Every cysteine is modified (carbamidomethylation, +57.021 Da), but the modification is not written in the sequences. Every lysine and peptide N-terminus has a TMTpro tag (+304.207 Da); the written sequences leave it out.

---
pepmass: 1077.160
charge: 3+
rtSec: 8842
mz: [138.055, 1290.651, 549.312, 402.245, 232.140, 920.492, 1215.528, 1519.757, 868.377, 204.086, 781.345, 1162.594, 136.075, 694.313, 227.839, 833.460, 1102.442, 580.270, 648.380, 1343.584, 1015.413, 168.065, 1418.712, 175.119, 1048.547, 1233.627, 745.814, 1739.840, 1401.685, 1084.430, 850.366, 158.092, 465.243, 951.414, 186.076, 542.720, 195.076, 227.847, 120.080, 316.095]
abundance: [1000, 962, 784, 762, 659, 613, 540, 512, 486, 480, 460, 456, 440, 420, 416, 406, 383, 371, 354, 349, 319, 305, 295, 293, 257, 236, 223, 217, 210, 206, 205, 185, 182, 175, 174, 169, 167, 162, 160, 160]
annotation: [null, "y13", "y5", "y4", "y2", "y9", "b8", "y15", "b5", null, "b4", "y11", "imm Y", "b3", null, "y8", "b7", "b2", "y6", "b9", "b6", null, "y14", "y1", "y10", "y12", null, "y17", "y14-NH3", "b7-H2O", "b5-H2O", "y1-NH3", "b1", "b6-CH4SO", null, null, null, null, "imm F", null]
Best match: CDNSSM(+15.99)SLQM(+15.99)GYTQGANQSGQVFGLGR
Conf.: confident
Modifications: oxidation on M6 and oxidation on M10; Elemental formula: C125[13C]7H210N38[15N]2O48S3; Cleavages seen: 23 of 26; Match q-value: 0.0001; Taxon: Homo sapiens; Residues whose order the peaks leave open: G11-Y12, G20-Q21, G24-L25

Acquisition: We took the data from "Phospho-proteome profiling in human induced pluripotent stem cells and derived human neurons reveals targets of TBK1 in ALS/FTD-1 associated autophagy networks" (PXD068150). Sample organism: Homo sapiens. Recorded for this sample: method: TMTpro 18-plex, Orbitrap HCD MS2. Cleaved with trypsin. The method of fragmentation was HCD.